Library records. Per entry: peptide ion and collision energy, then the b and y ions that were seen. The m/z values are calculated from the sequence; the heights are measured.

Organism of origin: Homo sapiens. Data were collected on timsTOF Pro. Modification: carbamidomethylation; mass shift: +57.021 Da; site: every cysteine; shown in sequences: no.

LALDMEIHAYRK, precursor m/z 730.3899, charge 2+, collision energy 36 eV
303.214	35	y2
413.239	73	b4
466.277	59	y3
537.314	33	y4
544.280	100	b5
673.323	68	b6
674.373	100	y5
786.407	17	b7
787.457	53	y6
916.500	79	y7
923.466	56	b8
994.503	48	b9
1047.540	79	y8
1162.567	71	y9
1275.651	15	y10
1346.688	44	y11

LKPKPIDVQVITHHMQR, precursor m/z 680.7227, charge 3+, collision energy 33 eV
303.178	42	y2
434.218	47	y3
461.737	53	y7 2+
467.334	10	b4
510.316	81	b9 2+
559.850	87	b10 2+
624.835	100	y10 2+
682.349	42	y11 2+
708.336	44	y5
787.417	44	y13 2+
792.498	43	b7
809.384	51	y6
851.464	67	y14 2+
899.991	67	y15 2+
922.468	50	y7
1021.536	15	y8
1363.690	10	y11
1573.827	10	y13

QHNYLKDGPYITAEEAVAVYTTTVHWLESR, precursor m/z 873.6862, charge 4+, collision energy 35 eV
262.151	73	y2
414.212	60	y6 2+
543.231	27	b4
690.357	27	y5
715.857	45	b12 2+
746.383	87	y12 2+
781.902	86	y13 2+
784.410	12	b6
831.436	82	y14 2+
866.954	61	y15 2+
915.936	100	b16 2+
931.476	67	y16 2+
995.997	11	y17 2+
1000.989	71	b18 2+
1053.511	11	b9
1128.580	11	y9

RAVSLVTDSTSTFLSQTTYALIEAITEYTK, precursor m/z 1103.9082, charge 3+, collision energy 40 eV
248.160	66	y2
411.224	34	y3
540.266	100	y4
626.345	36	y11 2+
626.398	22	b6
641.314	17	y5
683.354	22	b13 2+
739.896	35	b14 2+
754.398	38	y6
783.412	65	b15 2+
825.435	60	y7
842.473	23	b8
897.965	24	b17 2+
948.489	47	b18 2+
954.478	61	y8
1030.021	27	b19 2+
1065.539	20	b20 2+
1067.562	40	y9
1122.081	17	b21 2+
1140.586	29	y20 2+
1178.623	29	b22 2+
1180.646	42	y10
1218.632	8	b12
1243.145	34	b23 2+
1251.683	20	y11
1278.663	23	b24 2+
1335.205	8	b25 2+
1365.701	8	b13
1385.729	36	b26 2+
1414.746	23	y12
1478.785	38	b14
1616.842	8	y14
1693.875	19	b16

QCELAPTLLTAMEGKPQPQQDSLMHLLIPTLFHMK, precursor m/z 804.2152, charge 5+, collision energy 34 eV
418.139	76	b3
531.223	31	b4
562.281	40	y4
602.260	67	b5
606.862	62	y10 2+
800.361	36	b7
873.465	12	y7
898.484	12	y15 2+
913.445	100	b8
962.513	65	y16 2+
986.549	47	y8
1026.529	27	b9
1026.542	24	y17 2+
1075.068	26	y18 2+
1099.633	13	y9
1187.624	82	y20 2+
1212.717	31	y10

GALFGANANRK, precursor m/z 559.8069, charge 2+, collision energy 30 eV
242.150	51	b3
303.214	48	y2
389.218	33	b4
417.257	33	y3
488.294	36	y4
602.337	58	y5
673.374	37	y6
702.357	20	b8
730.395	100	y7
877.464	98	y8
990.548	15	y9

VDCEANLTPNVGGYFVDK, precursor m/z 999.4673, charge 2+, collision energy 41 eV
575.213	32	b5
671.340	77	y5
802.340	32	b7
903.388	14	b8
998.494	100	y9
1095.547	68	y10
1196.595	36	y11
1309.679	15	y12
1494.759	14	y14